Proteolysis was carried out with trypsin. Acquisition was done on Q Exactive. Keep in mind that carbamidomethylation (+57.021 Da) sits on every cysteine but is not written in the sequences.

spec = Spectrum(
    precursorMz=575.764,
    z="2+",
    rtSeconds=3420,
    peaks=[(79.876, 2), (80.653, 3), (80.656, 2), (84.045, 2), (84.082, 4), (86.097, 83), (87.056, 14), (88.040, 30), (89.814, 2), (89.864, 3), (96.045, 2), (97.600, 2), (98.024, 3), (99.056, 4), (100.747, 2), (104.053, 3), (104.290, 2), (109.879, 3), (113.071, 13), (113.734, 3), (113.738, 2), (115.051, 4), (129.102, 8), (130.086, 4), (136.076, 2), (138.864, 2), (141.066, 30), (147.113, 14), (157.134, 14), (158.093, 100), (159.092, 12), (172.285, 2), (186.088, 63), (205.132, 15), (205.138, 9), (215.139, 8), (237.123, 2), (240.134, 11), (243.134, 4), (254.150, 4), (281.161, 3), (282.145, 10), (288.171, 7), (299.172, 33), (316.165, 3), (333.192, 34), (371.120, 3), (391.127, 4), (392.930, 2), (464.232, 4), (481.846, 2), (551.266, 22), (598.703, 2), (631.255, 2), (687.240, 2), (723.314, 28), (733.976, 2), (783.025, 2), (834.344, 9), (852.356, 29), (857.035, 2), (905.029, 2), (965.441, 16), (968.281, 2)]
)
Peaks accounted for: immonium E-18 at 84.045, immonium K-17 at 84.082, immonium L/I at 86.097, a1 at 87.056, immonium D at 88.040, immonium M at 104.053, y1-18 at 129.102, y1-17 at 130.086, y1 at 147.113, a2 at 158.093, immonium W at 159.092, b2 at 186.088, int(LE-28) at 215.139, int(LE) at 243.134, b3-18 at 281.161, b3-17 at 282.145, b3 at 299.172, y2-17 at 316.165, y2 at 333.192, int(GDSM) at 391.127, y3 at 464.232, y4 at 551.266, y6 at 723.314, y7-18 at 834.344, y7 at 852.356, y8 at 965.441
Peptide candidates:
* NALEGDSMWK, firm
Modifications: none
Molecular formula: C49H75N13O17S
Intensity explained: 76%
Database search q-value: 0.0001
Neutral mass: 1149.513 Da